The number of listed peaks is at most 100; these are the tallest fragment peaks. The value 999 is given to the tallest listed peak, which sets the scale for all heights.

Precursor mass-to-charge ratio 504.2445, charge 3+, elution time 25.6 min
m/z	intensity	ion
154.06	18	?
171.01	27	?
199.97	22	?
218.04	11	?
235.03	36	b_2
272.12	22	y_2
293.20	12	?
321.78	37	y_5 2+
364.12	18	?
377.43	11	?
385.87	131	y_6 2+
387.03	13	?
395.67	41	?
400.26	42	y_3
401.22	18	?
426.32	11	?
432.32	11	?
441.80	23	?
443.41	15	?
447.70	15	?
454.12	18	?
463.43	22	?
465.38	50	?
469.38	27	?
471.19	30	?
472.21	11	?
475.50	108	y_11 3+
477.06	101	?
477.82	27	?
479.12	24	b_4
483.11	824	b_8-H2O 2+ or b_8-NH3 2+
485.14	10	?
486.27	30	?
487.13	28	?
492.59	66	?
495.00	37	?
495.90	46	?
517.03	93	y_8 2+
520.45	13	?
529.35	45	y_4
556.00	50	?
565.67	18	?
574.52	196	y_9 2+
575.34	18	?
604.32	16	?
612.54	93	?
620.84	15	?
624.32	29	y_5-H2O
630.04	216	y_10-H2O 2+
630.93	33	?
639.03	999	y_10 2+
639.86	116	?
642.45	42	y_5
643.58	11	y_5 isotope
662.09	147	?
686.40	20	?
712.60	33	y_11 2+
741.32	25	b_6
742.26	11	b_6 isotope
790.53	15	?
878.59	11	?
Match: SM(ox)EDFDKLEKPR, 0.99
Mods: oxidation on M2 | Molecular formula: C64H103N17O23S | Theoretical neutral mass: 1509.7133 Da | Error: -1.1 ppm | Matched intensity: 69% | Backbone bonds with an ion: 9 of 11 | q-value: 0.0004 | Precursor neutral mass: 1509.712 Da | Order not fixed by the main ion series: F5-D6, P11-R12

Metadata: Sample details: run type: fraction series; organism: Methanosaeta and Candidatus Velamenicoccus archaeovorus (enrichment culture); material: cells; medium: methanogenic medium with limonene as carbon source; fraction: gel slice 10. Proteolysis was carried out with trypsin. Instrument used: LTQ Orbitrap Velos. Fragmentation used: CID. Expect fragment mass errors of up to 0.5 m/z.